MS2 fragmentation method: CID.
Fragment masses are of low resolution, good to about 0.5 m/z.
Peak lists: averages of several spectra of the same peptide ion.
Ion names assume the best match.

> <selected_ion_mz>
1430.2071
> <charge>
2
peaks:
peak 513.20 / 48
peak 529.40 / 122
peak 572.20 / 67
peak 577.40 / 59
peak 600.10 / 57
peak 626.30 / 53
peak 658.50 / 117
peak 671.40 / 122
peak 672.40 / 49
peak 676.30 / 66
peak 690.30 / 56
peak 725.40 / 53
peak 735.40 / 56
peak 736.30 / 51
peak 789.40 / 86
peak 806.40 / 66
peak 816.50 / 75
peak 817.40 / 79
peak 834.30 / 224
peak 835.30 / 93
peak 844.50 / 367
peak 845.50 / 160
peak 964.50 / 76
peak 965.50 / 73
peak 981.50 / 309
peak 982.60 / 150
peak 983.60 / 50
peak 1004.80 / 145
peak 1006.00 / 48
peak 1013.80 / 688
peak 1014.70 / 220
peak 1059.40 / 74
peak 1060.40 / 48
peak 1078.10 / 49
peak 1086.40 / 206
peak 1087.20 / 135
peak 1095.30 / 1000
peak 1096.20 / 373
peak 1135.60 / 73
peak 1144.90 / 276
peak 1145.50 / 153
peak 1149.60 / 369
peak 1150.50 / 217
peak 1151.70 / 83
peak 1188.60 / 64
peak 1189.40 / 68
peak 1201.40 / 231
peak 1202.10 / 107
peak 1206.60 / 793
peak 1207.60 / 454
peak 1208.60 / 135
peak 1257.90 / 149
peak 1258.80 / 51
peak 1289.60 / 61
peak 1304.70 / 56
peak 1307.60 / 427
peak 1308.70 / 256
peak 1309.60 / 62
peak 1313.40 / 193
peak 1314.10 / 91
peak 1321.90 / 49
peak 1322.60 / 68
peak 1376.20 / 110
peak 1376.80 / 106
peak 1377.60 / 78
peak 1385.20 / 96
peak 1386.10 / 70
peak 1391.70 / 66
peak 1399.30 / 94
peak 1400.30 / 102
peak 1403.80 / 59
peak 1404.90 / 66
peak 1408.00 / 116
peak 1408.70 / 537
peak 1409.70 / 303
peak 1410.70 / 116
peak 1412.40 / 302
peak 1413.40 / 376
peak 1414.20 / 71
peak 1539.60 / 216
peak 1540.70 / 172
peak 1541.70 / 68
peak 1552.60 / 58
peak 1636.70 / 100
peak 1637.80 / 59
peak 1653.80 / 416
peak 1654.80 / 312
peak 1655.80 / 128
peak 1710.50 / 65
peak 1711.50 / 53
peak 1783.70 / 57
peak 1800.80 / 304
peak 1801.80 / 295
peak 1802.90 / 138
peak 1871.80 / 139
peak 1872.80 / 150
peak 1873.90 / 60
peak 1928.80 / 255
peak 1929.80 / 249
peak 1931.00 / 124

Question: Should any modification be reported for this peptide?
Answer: Yes, this peptide has carbamidomethylation on C2.

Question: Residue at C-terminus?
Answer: Residue: arginine (R).

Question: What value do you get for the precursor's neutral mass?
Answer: 2858.400 Da, i.e. (m/z − 1.00728) × 2.

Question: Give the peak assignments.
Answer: 529.40 (y4), 572.20 (b5), 658.50 (y5), 671.40 (b6), 672.40 (b6 13C), 806.40 (a7), 816.50 (b7-H2O), 817.40 (b7-NH3), 834.30 (b7), 835.30 (b7 13C), 844.50 (y6), 845.50 (y6 13C), 964.50 (y7-NH3), 981.50 (y7), 982.60 (y7 13C), 1013.80 (y18^2+), 1059.40 (b10), 1060.40 (b10 13C), 1095.30 (y19^2+), 1149.60 (y9), 1150.50 (y9 13C), 1201.40 (y21^2+), 1206.60 (y10 or b11), 1257.90 (y22^2+), 1289.60 (y11-H2O), 1307.60 (y11), 1308.70 (y11 13C), 1321.90 (y23^2+), 1391.70 (y12-NH3), 1408.70 (y12), 1409.70 (y12 13C), 1539.60 (y13), 1540.70 (y13 13C), 1552.60 (b14), 1636.70 (b15-NH3), 1637.80 (b15-NH3 13C), 1653.80 (y14), 1654.80 (y14 13C), 1800.80 (y15), 1801.80 (y15 13C), 1871.80 (y16), 1872.80 (y16 13C), 1928.80 (y17), 1929.80 (y17 13C)

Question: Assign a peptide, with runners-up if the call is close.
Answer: GC(cam)QLLVYPGAFNMTTGPAHWELLQR
Reliability: 0.99

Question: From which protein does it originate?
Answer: Omega-amidase NIT2 (Nit2, Q497B0), residues 169 to 193.

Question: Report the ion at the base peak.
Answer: At m/z 1095.30: y19^2+, corresponding to the last 19 residues (YPGAFNMTTGPAHWELLQR), charge 2+.

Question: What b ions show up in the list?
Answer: b5, b6, b7, b10 and b14.